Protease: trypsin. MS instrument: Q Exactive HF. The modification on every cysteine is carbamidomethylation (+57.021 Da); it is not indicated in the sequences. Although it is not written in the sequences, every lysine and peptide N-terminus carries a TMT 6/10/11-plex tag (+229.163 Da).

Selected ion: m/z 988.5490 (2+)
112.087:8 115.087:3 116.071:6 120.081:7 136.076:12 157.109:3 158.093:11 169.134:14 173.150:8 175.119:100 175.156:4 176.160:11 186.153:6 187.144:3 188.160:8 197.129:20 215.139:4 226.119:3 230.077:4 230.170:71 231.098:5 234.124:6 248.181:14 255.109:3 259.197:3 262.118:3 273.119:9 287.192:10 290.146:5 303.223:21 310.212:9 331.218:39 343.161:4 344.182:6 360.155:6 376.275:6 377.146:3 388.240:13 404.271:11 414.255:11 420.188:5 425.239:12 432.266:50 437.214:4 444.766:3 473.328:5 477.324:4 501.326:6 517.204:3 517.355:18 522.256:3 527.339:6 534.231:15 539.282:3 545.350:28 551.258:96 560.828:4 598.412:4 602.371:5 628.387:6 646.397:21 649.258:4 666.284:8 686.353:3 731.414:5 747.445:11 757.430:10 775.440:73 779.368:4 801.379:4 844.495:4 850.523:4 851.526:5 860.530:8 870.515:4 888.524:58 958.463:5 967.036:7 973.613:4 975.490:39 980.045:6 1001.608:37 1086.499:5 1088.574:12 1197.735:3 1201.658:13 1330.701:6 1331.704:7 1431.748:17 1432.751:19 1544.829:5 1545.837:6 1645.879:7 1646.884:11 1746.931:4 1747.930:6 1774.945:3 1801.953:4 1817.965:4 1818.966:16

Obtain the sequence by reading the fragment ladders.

The precursor is at m/z 988.5490, its charge is 2+, and its neutral mass is 1975.083 Da.

From a start of water plus a proton (19.018), the y ions read from the C-terminal end:
y1 175.119: +156.101 = R
y2 290.146: +115.027 = D
y3 437.214: +147.068 = F
y4 551.258: +114.044 = N
y5 666.284: +115.026 = D
y6 779.368: +113.084 = L/I
y8 975.490: +196.122 = a gap that fits P + V (order open)
y9 1088.574: +113.084 = L/I
y10 1201.658: +113.084 = L/I
y11 1330.701: +129.043 = E
y12 1431.748: +101.047 = T
y13 1544.829: +113.081 = L/I
y14 1645.879: +101.050 = T
From the last y ion to the intact peptide (MH+): 330.21 = T with the terminal +229.16

b series, N-terminal residue first, counted from a proton (1.007):
b1 331.218: +330.211 = T with the terminal +229.16
b2 432.266: +101.048 = T
b3 545.350: +113.084 = L/I
b4 646.397: +101.047 = T
b5 775.440: +129.043 = E
b6 888.524: +113.084 = L/I
b7 1001.608: +113.084 = L/I
b9 1197.735: +196.127 = a gap that fits P + V (order open)

Partial sequence: TTLTELL<196.127>LDNFDR. L = Leu or Ile.

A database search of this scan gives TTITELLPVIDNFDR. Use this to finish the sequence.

196.127 Da is PV, whose residues add up to 196.121.
The whole peptide comes to 1975.083 Da, against 1975.083 measured.

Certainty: high
Annotated peaks:
immonium R-NH3: 112.087
immonium F: 120.081
y1-H2O: 157.109
y1-NH3: 158.093
int. PV-CO: 169.134
y1: 175.119
int. TI-CO: 187.144
int. PV: 197.129
int. TI: 215.139
int. DN: 230.077
intact tag: 230.170
int. TE: 231.098
int. NF-CO: 234.124
int. NF: 262.118
y2-NH3: 273.119
y2: 290.146
a1: 303.223
int. LPV: 310.212
b1: 331.218
int. IDN: 343.161
int. ITE: 344.182
int. DNF: 377.146
a2: 404.271
b2-H2O: 414.255
y3-NH3: 420.188
int. PVID: 425.239
b2: 432.266
y3: 437.214
a3: 517.355
b3-H2O: 527.339
y4-NH3: 534.231
int. PVIDN: 539.282
b3: 545.350
y4: 551.258
b4-H2O: 628.387
b4: 646.397
y5-NH3: 649.258
y5: 666.284
int. PVIDNF: 686.353
a5: 747.445
b5-H2O: 757.430
b5: 775.440
y6: 779.368
a6: 860.530
b6-H2O: 870.515
b6: 888.524
y8-NH3: 958.463
a7: 973.613
y8: 975.490
b7: 1001.608
y9: 1088.574
b9: 1197.735
y10: 1201.658
y11: 1330.701
y11 13C: 1331.704
y12: 1431.748
y12 13C: 1432.751
y13: 1544.829
y13 13C: 1545.837
y14: 1645.879
y14 13C: 1646.884